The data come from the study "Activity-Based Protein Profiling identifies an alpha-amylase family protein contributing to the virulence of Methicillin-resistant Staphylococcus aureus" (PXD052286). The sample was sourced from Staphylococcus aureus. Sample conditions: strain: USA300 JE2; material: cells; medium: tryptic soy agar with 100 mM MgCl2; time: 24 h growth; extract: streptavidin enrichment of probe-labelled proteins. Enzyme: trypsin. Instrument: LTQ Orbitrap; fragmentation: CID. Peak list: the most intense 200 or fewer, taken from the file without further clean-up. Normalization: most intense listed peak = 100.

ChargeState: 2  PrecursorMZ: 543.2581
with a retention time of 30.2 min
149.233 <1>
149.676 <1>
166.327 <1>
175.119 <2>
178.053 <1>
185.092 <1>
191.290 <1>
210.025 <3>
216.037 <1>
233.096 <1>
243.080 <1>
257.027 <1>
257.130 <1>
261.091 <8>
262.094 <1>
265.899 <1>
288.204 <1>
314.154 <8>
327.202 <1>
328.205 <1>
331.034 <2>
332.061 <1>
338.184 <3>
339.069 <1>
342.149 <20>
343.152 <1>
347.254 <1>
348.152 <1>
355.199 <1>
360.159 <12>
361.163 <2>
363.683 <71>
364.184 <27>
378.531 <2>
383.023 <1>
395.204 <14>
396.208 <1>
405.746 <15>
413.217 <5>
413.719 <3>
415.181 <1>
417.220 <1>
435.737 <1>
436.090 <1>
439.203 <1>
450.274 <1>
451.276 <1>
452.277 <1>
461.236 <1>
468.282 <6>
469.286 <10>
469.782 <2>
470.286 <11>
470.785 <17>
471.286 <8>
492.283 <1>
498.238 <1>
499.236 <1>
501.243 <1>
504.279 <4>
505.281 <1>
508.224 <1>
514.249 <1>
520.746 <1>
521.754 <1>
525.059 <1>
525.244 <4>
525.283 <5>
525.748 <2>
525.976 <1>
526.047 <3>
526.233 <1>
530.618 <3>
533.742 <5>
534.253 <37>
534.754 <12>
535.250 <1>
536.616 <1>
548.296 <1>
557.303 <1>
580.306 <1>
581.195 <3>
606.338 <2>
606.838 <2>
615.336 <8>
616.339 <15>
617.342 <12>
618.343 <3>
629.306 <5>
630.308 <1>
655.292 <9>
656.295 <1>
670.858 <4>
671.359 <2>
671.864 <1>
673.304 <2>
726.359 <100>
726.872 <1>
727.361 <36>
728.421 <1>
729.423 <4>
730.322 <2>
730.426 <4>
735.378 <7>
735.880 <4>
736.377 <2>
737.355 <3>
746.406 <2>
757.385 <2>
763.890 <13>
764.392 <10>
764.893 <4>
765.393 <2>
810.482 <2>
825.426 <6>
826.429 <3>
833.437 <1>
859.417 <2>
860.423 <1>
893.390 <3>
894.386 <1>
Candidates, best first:
#1 EMVPSFGYR | 0.99
PTMs: none | Chemical formula: C49H72N12O14S | Monoisotopic mass: 1084.5012 Da | Intensity explained: 59% | Bond coverage: 6 of 8 | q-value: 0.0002 | Protein's organism: Staphylococcus aureus | Observed mass: 1084.502 Da | Stretches of unproven order: E1-M2, S5-F6
Interpreted peaks: y1 175.119, y2 338.184, y3 395.204, y5 629.306, y6 726.359, y6++ 363.683, y7 825.426, y7++ 413.217, b2 261.091, b3 360.159, y4-NH3 525.244, b2-H2O 243.080, b3-H2O 342.149, b4-H2O 439.203, b5-H2O 526.233, b6-H2O 673.304, b7-H2O 730.322, b8-H2O 893.390, a2 233.096, p-H2O++ 534.253, int. PS 185.092, b2 isotope 262.094, b3-H2O isotope 343.152, b3 isotope 361.163, y6++ isotope 364.184, y3 isotope 396.208, y7++ isotope 413.719, p-H2O++ isotope 534.754, y5 isotope 630.308, y6 isotope 727.361, y7 isotope 826.429, b8-H2O isotope 894.386